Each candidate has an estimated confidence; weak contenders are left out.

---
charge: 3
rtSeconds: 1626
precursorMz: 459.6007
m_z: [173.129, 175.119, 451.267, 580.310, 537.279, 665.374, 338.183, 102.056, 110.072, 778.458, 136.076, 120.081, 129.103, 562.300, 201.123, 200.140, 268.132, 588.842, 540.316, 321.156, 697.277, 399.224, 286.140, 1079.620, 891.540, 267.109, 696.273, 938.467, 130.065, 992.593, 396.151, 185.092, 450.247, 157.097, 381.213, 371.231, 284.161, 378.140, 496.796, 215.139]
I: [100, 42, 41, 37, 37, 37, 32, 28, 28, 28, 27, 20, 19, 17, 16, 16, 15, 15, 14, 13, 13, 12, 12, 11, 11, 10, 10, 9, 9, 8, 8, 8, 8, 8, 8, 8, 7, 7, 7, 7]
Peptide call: SLPSTLIKSFQR (99%)
Chemical formula: C62H105N17O18 | Matched intensity: 55% | Neutral mass: 1375.780 Da | Order not fixed by the main ion series: S1-L2, F10-Q11
Fragment ions: y1 = 175.119 | y3 = 450.247 | y4 = 537.279 | y5 = 665.374 | y6 = 778.458 | y7 = 891.540 | y8 = 992.593 | y8^2 = 496.796 | y9 = 1079.620 | y9^2 = 540.316 | y10^2 = 588.842 | b2 = 201.123 | a2 = 173.129 | internal PS-CO = 157.097 | internal PS = 185.092 | internal TL = 215.139 | internal PST-H2O = 268.132 | internal PST = 286.140 | internal LPST = 399.224 | F immonium = 120.081

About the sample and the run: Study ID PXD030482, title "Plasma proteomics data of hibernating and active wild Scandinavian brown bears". Organism: Ursus arctos arctos. Sample conditions: material: blood plasma (EDTA); extract: 50K MWCO filter permeate. Proteins were proteolysed with trypsin. Fragmentation was carried out by HCD, with Q Exactive HF as the instrument.